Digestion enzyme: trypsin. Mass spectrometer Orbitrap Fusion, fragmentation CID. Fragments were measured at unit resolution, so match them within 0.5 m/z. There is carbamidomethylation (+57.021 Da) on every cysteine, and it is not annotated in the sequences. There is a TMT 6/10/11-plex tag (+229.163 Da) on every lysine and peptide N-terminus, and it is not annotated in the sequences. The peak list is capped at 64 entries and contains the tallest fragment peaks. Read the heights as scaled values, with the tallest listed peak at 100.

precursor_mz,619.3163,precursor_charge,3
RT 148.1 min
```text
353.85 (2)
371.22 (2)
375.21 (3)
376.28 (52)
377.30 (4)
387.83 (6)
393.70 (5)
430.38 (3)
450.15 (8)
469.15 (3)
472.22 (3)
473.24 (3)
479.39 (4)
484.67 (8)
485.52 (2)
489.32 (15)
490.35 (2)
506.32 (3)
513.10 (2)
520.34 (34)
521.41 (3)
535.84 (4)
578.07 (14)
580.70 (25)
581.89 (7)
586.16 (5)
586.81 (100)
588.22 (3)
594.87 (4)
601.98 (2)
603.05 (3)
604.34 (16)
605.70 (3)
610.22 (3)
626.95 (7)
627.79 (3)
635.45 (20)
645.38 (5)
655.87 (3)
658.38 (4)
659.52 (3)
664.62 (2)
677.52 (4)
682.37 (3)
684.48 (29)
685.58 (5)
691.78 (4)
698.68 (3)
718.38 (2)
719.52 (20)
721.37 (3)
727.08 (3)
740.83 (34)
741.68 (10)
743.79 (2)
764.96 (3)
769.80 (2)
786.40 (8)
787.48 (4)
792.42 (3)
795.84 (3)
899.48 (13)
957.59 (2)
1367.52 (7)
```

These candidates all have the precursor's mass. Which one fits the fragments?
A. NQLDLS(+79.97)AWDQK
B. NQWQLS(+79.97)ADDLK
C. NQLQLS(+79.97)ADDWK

Option B. Totals of matched b and y ions: 2 for A, 12 for B and 4 for C.

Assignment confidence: confident
What each peak is: 376.28 y1 | 377.30 y1 isotope | 430.38 y6-H3PO4^2+ | 472.22 b2 | 479.39 y6^2+ | 489.32 y2 | 490.35 y2 isotope | 520.34 b7-H3PO4^2+ | 535.84 y7^2+ | 578.07 b8-H3PO4^2+ | 586.81 precursor-H3PO4^3+ | 604.34 y3 | 626.95 b8^2+ | 635.45 b9-H3PO4^2+ | 658.38 b3 | 684.48 b9^2+ | 719.52 y4 | 740.83 b10^2+ | 786.40 b4 | 787.48 b4 isotope | 899.48 b5 | 957.59 y6 | 1367.52 b9